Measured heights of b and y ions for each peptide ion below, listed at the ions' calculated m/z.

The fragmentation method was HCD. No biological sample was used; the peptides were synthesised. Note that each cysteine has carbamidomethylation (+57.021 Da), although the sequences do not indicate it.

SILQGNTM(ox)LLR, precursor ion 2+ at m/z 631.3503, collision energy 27
175.119|15 [y1]; 201.123|85 [b2]; 288.203|9 [y2]; 314.207|25 [b3]
325.189|1 [y5++]; 382.210|1 [y6++]; 401.287|8 [y3]; 410.721|1 [y7++]
442.266|6 [b4]; 474.750|25 [y8++]; 499.287|6 [b5]; 531.292|66 [y9++]
548.323|7 [y4]; 587.834|1 [y10++]; 613.330|1 [b6]; 649.370|10 [y5]
714.378|1 [b7]; 763.413|12 [y6]; 820.435|100 [y7]; 861.413|1 [b8]
948.493|51 [y8]; 974.498|1 [b9]; 1061.577|30 [y9]; 1087.582|1 [b10]

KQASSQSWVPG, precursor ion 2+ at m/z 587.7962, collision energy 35
173.092|100 [y2]; 257.161|1 [b2]; 272.160|7 [y3]; 315.664|1 [b6++]
328.198|2 [b3]; 359.180|1 [b7++]; 415.230|1 [b4]; 452.220|1 [b8++]
502.262|1 [b5]; 630.321|4 [b6]; 717.353|7 [b7]; 903.432|7 [b8]
1002.500|9 [b9]

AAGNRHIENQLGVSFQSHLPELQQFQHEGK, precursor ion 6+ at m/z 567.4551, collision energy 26
143.081|1 [b2]; 147.113|4 [y1]; 200.103|1 [b3]; 204.134|4 [y2]
304.157|1 [b6++]; 321.830|1 [b9+++]; 333.177|3 [y3]; 360.699|1 [b7++]
364.516|7 [b10+++]; 373.185|2 [y6++]; 402.211|2 [b11+++]; 421.218|1 [b12+++]
425.220|5 [b8++]; 437.214|2 [y7++]; 447.558|3 [y11+++]; 470.236|7 [y4]
482.241|23 [b9++]; 483.252|5 [b14+++]; 485.253|2 [y12+++]; 501.244|2 [y8++]
530.939|1 [y13+++]; 532.274|15 [b15+++]; 546.271|100 [b10++]; 557.786|7 [y9++]
559.950|3 [y14+++]; 598.294|5 [y5]; 602.636|4 [y15+++]; 602.813|9 [b11++]
607.306|3 [b6]; 631.323|42 [b12++]; 651.659|10 [y16+++]; 670.833|10 [y11++]
680.669|41 [y17+++]; 680.858|4 [b13++]; 713.692|6 [y18+++]; 720.390|4 [b7]
724.374|1 [b14++]; 727.375|7 [y12++]; 732.699|26 [y19+++]; 745.363|7 [y6]
770.394|2 [y20+++]; 795.905|2 [y13++]; 839.421|6 [y14++]; 873.421|5 [y7]
903.450|3 [y15++]; 963.476|2 [b9]; 976.984|2 [y16++]; 977.490|2 [y25+++]
977.493|2 [b26+++]; 1001.480|2 [y8]; 1020.500|6 [y17++]; 1340.659|2 [y11]